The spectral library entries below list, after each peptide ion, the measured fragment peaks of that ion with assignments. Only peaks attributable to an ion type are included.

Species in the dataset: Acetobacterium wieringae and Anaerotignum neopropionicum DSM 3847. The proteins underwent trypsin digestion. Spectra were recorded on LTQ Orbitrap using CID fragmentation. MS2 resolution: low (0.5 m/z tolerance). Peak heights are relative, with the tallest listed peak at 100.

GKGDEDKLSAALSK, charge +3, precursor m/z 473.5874
186.08 (int. 4.6) b2+
345.14 (int. 3.6) y7++
358.14 (int. 6.4) b4+
409.41 (int. 9.0) y8++
413.48 (int. 14.0) b8-H2O++
418.40 (int. 6.0) y4+
422.40 (int. 10.2) b8++
465.86 (int. 5.7) b9++
466.88 (int. 7.6) y9++
487.31 (int. 5.4) b5+
489.45 (int. 8.6) y5+
522.54 (int. 14.0) y10-H2O++
531.38 (int. 11.2) y10++
576.34 (int. 36.4) y6+
577.52 (int. 6.0) y6+ M+1
588.85 (int. 5.9) y11++
602.17 (int. 11.8) b6+
608.42 (int. 9.1) y12-H2O++
617.49 (int. 100.0) y12++
689.36 (int. 15.4) y7+
730.36 (int. 16.3) b7+
Match probability: 99%

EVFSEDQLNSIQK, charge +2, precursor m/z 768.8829
475.34 (int. 58.8) y4+
572.38 (int. 18.2) y5-NH3+ or y10-H2O++
574.13 (int. 14.9) b5-H2O+
589.41 (int. 56.5) y5+
654.94 (int. 100.0) y11++
702.53 (int. 26.8) y6+
707.36 (int. 10.3) b6+
759.83 (int. 34.7) prec-H2O++
830.66 (int. 17.7) y7+
930.39 (int. 34.5) b8-H2O+
945.53 (int. 59.1) y8+
948.44 (int. 28.3) b8+
1062.47 (int. 22.8) b9+
1074.44 (int. 33.0) y9+
1149.60 (int. 10.9) b10+
1161.47 (int. 51.1) y10+
1308.51 (int. 16.2) y11+
1390.54 (int. 26.0) b12+
Match probability: 99%